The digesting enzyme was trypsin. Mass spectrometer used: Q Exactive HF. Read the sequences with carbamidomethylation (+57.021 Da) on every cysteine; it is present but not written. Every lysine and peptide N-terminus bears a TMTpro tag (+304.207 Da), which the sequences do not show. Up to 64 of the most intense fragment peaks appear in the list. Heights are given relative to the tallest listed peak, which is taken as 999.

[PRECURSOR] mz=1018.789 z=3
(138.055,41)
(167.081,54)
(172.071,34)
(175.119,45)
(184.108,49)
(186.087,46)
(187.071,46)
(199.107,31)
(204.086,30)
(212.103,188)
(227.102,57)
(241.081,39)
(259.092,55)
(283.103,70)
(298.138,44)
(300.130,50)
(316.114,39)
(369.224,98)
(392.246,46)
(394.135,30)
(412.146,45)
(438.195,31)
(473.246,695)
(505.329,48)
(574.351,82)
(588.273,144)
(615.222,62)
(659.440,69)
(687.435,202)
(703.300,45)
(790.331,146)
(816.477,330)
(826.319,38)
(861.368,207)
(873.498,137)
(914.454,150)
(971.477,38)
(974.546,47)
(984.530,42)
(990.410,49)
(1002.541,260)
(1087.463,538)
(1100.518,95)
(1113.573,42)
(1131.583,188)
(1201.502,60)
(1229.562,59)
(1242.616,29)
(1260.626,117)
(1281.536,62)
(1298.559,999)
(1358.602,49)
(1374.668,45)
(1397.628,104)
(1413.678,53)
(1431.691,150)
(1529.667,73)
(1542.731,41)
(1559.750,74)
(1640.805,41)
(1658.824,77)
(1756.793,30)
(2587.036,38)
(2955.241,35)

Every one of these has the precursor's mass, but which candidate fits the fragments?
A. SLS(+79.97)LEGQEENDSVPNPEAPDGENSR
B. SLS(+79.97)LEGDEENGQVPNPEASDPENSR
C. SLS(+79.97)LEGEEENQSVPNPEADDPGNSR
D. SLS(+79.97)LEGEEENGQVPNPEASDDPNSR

Final answer: D, SLS(+79.97)LEGEEENGQVPNPEASDDPNSR. Totals of matched b and y ions: 5 for A, 6 for B, 8 for C and 20 for D.

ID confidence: 99%
Annotated peaks: y1 (175.119), y4 (473.246), y5 (588.273), y6 (703.300), y7 (790.331), y8 (861.368), y9 (990.410), y10 (1087.463), y11 (1201.502), y12 (1298.559), y13 (1397.628), b1 (392.246), b2 (505.329), b5 (914.454), b6 (971.477), b7 (1100.518), b8 (1229.562), b9 (1358.602), b11 (1529.667), b13 (1756.793), y12-NH3 (1281.536), b3-H3PO4 (574.351), b4-H3PO4 (687.435), b5-H3PO4 (816.477), b6-H3PO4 (873.498), b7-H3PO4 (1002.541), b8-H3PO4 (1131.583), b9-H3PO4 (1260.626), b10-H3PO4 (1374.668), b11-H3PO4 (1431.691), b12-H3PO4 (1559.750), b13-H3PO4 (1658.824), internal NG (172.071), internal PN-CO (184.108), internal GQ (186.087), internal EG (187.071), internal PE-CO (199.107), internal PN (212.103), internal PE (227.102), internal EE-H2O (241.081), internal EE (259.092), internal PEA (298.138), internal NGQ (300.130), internal EGE (316.114), internal PNPE (438.195), internal PEASDD (615.222)